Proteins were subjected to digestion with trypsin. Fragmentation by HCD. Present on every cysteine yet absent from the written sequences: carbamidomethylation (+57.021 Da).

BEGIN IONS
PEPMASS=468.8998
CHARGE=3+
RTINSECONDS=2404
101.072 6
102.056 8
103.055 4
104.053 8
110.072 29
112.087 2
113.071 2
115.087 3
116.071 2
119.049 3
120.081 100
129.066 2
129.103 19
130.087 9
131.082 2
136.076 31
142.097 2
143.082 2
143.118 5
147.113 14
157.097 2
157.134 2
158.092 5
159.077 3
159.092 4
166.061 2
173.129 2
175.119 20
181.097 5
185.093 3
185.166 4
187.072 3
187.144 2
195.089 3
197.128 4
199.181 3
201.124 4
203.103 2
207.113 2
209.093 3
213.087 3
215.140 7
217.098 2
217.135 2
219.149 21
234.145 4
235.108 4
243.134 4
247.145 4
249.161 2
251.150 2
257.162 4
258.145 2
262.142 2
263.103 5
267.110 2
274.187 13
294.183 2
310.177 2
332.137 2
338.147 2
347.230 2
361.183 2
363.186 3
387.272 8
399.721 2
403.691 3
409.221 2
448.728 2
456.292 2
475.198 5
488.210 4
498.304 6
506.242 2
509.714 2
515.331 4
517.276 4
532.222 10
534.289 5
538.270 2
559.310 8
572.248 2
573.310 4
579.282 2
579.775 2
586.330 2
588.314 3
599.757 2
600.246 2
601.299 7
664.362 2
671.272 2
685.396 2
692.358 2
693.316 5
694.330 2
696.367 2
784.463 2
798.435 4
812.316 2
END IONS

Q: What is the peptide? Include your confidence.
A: FVFDAEHPDISK
Confidence: very high

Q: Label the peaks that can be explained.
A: y1+ +K at 147.11, y2+ +S at 234.15, y3+ +I at 347.23, y5+ +PD at 559.31, y6+ +H at 696.37, y8++ +AE at 448.73, y9++ +D at 506.24, y10++ +F at 579.78, b2+ +FV at 247.15, y1-H2O+ at 129.10, y1-NH3+ at 130.09, a2+ at 219.15, AEH internal at 338.15, E immonium at 102.06, H immonium at 110.07, F immonium at 120.08

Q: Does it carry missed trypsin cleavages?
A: Zero.

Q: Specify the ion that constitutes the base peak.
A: That peak, m/z 120.081, is F immonium: the immonium ion of phenylalanine.